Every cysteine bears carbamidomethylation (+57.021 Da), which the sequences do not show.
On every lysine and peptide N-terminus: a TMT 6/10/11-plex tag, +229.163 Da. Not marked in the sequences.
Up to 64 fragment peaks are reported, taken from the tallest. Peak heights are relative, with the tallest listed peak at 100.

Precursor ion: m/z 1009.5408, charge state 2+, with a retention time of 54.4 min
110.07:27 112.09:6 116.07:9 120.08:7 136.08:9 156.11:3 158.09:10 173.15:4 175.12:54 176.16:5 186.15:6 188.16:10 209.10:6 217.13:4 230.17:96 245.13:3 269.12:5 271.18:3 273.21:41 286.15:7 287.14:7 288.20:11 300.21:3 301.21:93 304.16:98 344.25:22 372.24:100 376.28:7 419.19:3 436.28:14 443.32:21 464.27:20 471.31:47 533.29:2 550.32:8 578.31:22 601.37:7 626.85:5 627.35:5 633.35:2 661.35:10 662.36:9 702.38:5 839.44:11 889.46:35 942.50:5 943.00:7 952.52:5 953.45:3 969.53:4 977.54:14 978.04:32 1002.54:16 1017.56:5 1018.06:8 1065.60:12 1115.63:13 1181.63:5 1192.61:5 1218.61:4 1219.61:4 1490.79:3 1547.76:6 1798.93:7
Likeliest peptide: AYNM(ox)LDIIHAVIDER (0.90)
PTMs: oxidation on M4
Chemical formula: C86[13C]4H145N22[15N]O27S
Backbone bonds with an ion: 10 of 14
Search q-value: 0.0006
From protein: Propionyl-CoA carboxylase beta chain, mitochondrial (Pccb, Q99MN9)
Protein positions: 315-329
Identified fragments: immonium H (110.07) | immonium R-NH3 (112.09) | immonium Y (136.08) | y1-NH3 (158.09) | y1 (175.12) | HA internal (209.10) | intact tag (230.17) | a1 (273.21) | y2-H2O (286.15) | y2-NH3 (287.14) | b1 (301.21) | y2 (304.16) | y3 (419.19) | a2 (436.28) | b2 (464.27) | a3 (550.32) | b3 (578.31) | b4-CH4SO (661.35) | y6 (702.38) | y7 (839.44) | b6-CH4SO (889.46) | y8 (952.52) | b6 (953.45) | precursor-CH4SO²⁺ (977.54) | precursor-CH4SO²⁺+i (978.04) | b7-CH4SO (1002.54) | y9 (1065.60) | b8-CH4SO (1115.63) | y13-CH4SO (1490.79)

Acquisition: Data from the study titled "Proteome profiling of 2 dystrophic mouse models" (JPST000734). The sample comes from Mus musculus. Conditions of this sample: strain: C57BL/6 background; material: tibialis anterior muscle; health: mixed: healthy and Duchenne muscular dystrophy models; time: 16 weeks of age; multiplexed genotypes: wild type, mdx, mdx52 (3 mice each); fraction: IEF fraction 53. The protease here was trypsin. Instrument: Q Exactive, HCD.